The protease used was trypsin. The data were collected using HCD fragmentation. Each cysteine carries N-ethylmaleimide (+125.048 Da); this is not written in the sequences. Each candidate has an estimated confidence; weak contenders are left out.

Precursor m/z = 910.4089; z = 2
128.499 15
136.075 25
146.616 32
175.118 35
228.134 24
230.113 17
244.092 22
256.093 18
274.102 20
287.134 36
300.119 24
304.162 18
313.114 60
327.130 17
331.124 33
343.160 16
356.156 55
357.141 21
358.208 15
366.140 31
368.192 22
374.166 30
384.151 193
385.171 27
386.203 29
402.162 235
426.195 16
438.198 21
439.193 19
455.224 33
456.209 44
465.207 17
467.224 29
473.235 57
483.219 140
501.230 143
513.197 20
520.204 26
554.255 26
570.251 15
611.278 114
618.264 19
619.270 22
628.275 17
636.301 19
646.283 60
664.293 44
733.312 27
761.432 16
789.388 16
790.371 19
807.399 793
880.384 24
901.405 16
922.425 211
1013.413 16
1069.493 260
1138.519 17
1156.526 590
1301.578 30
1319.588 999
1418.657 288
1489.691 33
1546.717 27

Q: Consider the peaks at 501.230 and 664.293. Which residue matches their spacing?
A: Observed difference: 163.063. Matching residue: tyrosine (Y). Residue mass: 163.063.

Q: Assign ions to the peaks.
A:
175.118 y(1) +R
304.162 y(2) +E
467.224 y(3) +Y
554.255 y(4) +S
611.278 y(5) +G
807.399 y(7) +PV
922.425 y(8) +D
1069.493 y(9) +F
1156.526 y(10) +S
1319.588 y(11) +Y
1418.657 y(12) +V
1489.691 y(13) +A
1546.717 y(14) +G
274.102 b(3) +DGT
331.124 b(4) +G
402.162 b(5) +A
501.230 b(6) +V
664.293 b(7) +Y
1013.413 b(10) +SFD
287.134 y(2)-NH3
789.388 y(7)-H2O
790.371 y(7)-NH3
1138.519 y(10)-H2O
570.251 y(10)-NH3²⁺
1301.578 y(11)-H2O
256.093 b(3)-H2O
313.114 b(4)-H2O
384.151 b(5)-H2O
483.219 b(6)-H2O
646.283 b(7)-H2O
733.312 b(8)-H2O
880.384 b(9)-H2O
374.166 a(5)
473.235 a(6)
636.301 a(7)
901.405 p-H2O²⁺
228.134 int. GAV
230.113 int. TGA
513.197 int. YSFD
136.075 Imm-Y

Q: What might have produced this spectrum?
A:
#1 DGTGAVYSFDPVGSYER, very strong